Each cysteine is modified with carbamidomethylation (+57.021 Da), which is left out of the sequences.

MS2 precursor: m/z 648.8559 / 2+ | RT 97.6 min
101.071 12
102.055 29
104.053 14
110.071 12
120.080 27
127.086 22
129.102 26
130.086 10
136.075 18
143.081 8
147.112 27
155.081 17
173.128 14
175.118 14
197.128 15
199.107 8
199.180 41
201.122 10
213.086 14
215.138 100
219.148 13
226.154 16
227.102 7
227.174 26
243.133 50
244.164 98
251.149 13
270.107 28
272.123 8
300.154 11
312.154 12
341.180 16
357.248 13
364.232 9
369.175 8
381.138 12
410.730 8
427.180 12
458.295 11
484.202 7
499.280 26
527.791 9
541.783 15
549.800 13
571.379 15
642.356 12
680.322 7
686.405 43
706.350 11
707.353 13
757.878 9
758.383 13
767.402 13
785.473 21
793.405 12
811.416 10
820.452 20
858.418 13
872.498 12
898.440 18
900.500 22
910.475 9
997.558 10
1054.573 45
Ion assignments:
147.112,y1
244.164,y2
357.248,y3
458.295,y4
571.379,y5
686.405,y6
785.473,y7
900.500,y8
997.558,y9
499.280,y9 2+
1054.573,y10
527.791,y10 2+
243.133,b2
300.154,b3
129.102,y1-H2O
130.086,y1-NH3
226.154,y2-H2O
215.138,a2
127.086,int(GP-CO)
155.081,int(GP)
213.086,int(PD)
270.107,int(GPD)
312.154,int(PDV)
369.175,int(GPDV)
427.180,int(PDVD)
102.055,E immonium
Suggested sequence: LEGPDVDLTLPK
P(correct): 99%
Lower-ranked matches: none found
Calculated monoisotopic mass: 1295.6973 Da
Cleavages seen: 10 of 11
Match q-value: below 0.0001
Protein's organism: Sparus aurata
Residues the ladder does not order: L1-E2

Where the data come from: Biological source: Sparus aurata. Sample details: material: skin mucus; treatment: hypoxia. Digestion enzyme: trypsin. The experiment used Q Exactive as its mass spectrometer.